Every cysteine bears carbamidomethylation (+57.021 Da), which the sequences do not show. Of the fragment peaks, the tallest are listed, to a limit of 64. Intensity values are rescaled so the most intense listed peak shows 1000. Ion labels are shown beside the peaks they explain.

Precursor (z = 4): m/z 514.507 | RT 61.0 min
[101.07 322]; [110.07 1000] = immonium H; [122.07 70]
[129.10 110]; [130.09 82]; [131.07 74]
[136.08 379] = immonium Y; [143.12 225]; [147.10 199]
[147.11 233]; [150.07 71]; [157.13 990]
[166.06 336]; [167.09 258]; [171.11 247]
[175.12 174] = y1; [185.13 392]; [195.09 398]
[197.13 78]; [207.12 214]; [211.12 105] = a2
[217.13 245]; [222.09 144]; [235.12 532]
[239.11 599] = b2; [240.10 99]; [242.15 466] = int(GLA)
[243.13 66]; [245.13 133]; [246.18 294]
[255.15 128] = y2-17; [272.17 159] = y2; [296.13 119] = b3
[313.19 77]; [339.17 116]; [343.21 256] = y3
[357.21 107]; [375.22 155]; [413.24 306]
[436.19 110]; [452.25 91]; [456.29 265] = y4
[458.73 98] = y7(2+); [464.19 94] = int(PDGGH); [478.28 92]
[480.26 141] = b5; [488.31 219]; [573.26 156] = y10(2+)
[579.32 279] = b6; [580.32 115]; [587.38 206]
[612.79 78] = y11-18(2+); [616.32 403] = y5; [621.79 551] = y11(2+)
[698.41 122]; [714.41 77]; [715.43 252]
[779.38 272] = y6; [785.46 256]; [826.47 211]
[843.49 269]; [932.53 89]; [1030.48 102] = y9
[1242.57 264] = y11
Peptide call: THGLAVPHPDGGHYCIAPR (0.99)
Formula: C90H135N29O25S
Theoretical neutral mass: 2053.9905 Da
Explained intensity: 41%
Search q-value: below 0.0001
Measured neutral mass: 2053.999 Da
Residues the ladder does not order: T1-H2, L4-A5, P7-H8
Likely also present: ALQQVLEVK (2+, m/z 514.31): y1 147.11, b2 185.13, y2 246.18, b3 313.19, y3 375.22, y4 488.31, y5 587.38, y6 715.43, y7 843.49

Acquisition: Source organism: Chlamydomonas reinhardtii. Sample conditions: strain: 21gr (CC-1690, mt+); genotype: wild type; material: cilia. Digestion protease: trypsin. The instrument was Q Exactive HF, and the fragmentation method was HCD.